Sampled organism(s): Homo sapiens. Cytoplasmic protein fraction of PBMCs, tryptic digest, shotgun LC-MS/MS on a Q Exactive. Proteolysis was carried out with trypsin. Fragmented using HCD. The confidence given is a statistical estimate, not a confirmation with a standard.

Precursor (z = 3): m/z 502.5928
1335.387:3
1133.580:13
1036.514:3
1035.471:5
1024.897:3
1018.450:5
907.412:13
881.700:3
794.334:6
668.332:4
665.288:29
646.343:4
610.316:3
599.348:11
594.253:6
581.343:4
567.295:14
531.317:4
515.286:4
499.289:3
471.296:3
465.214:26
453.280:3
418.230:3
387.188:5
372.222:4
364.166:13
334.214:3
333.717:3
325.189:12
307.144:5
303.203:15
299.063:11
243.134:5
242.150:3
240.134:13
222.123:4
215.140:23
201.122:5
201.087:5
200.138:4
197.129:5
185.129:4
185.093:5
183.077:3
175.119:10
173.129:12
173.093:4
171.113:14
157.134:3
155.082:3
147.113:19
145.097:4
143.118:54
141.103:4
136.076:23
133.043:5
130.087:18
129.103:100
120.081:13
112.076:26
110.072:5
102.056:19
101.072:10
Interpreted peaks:
| m/z | ion |
|---|---|
| 147.113 | y1 |
| 307.144 | y2 |
| 364.166 | y3 |
| 465.214 | y4 |
| 594.253 | y5 |
| 665.288 | y6 |
| 794.334 | y7 |
| 907.412 | y8 |
| 1035.471 | y9 |
| 668.332 | y12²⁺ |
| 171.113 | b2 |
| 471.296 | b5 |
| 599.348 | b6 |
| 129.103 | y1-H2O |
| 130.087 | y1-NH3 |
| 1018.450 | y9-NH3 |
| 325.189 | b4-H2O |
| 453.280 | b5-H2O |
| 581.343 | b6-H2O |
| 143.118 | a2 |
| 499.289 | int KQLE |
| 101.072 | imm. Q |
| 102.056 | imm. E |
| 133.043 | imm. C(cam) |
Likeliest peptide: GLTAKQLEAETGC[Carbamidomethyl]K
Estimated confidence: 98%
Theoretical neutral mass: 1504.7555 Da | Explained intensity: 58% | Source protein: KH domain-containing RNA-binding protein QKI (QKI, Q96PU8) | Precursor neutral mass: 1504.757 Da | Residues the ladder does not order: G1-L2, T3-K5